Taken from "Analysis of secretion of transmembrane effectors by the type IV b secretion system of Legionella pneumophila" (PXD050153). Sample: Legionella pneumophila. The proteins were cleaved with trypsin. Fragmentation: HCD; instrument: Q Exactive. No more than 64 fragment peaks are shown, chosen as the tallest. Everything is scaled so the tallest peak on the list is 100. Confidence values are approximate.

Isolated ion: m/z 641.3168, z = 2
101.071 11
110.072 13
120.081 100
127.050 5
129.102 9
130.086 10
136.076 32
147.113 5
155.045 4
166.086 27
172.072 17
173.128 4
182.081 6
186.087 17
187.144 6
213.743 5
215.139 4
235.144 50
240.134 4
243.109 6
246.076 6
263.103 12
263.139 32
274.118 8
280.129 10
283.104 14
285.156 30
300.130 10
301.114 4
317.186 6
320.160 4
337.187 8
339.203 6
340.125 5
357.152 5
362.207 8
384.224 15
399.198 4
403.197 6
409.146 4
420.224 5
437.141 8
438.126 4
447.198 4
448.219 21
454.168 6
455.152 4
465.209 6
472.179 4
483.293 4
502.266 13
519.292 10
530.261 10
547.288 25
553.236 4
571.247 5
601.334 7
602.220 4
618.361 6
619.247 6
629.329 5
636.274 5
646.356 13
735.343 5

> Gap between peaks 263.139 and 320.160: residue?
A difference of 57.021 is observed; it matches glycine (G), residue mass 57.021.

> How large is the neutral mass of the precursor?
1280.619 Da, which is the difference m/z − 1.00728 multiplied by 2.

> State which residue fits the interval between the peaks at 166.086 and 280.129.
The gap amounts to 114.043; the matching residue is asparagine (N) at residue mass 114.043.

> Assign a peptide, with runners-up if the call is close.
#1 YVGQVVGNQGNF - 0.99

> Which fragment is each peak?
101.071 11 Imm-Q
110.072 13 unassigned
120.081 100 Imm-F
127.050 5 unassigned
129.102 9 unassigned
130.086 10 unassigned
136.076 32 Imm-Y
147.113 5 unassigned
155.045 4 unassigned
166.086 27 y1+
172.072 17 int(GN)
173.128 4 unassigned
182.081 6 unassigned
186.087 17 int(GQ)
187.144 6 unassigned
213.743 5 unassigned
215.139 4 unassigned
235.144 50 a2+
240.134 4 unassigned
243.109 6 int(NQ)
246.076 6 unassigned
263.103 12 y2-NH3+
263.139 32 b2+
274.118 8 unassigned
280.129 10 y2+
283.104 14 unassigned
285.156 30 int(VGQ)
300.130 10 int(GNQ)
301.114 4 unassigned
317.186 6 unassigned
320.160 4 b3+
337.187 8 unassigned
339.203 6 unassigned
340.125 5 unassigned
357.152 5 int(GNQG)
362.207 8 unassigned
384.224 15 int(VGQV)
399.198 4 int(VGNQ)
403.197 6 unassigned
409.146 4 unassigned
420.224 5 a4+
437.141 8 unassigned
438.126 4 unassigned
447.198 4 y4-H2O+
448.219 21 b4+
454.168 6 unassigned
455.152 4 unassigned
465.209 6 y4+
472.179 4 unassigned
483.293 4 unassigned
502.266 13 unassigned
519.292 10 a5+
530.261 10 b5-NH3+
547.288 25 b5+
553.236 4 unassigned
571.247 5 unassigned
601.334 7 unassigned
602.220 4 unassigned
618.361 6 a6+
619.247 6 y6-NH3+
629.329 5 b6-NH3+
636.274 5 y6+
646.356 13 b6+
735.343 5 y7+

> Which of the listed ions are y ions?
y1, y2, y4, y6 and y7.

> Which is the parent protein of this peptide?
Cytochrome c type biogenesis protein CycH (JBK99_10270, A0A128KZU2), residues 42 to 53; the same sequence is also encoded elsewhere (other genes: 3).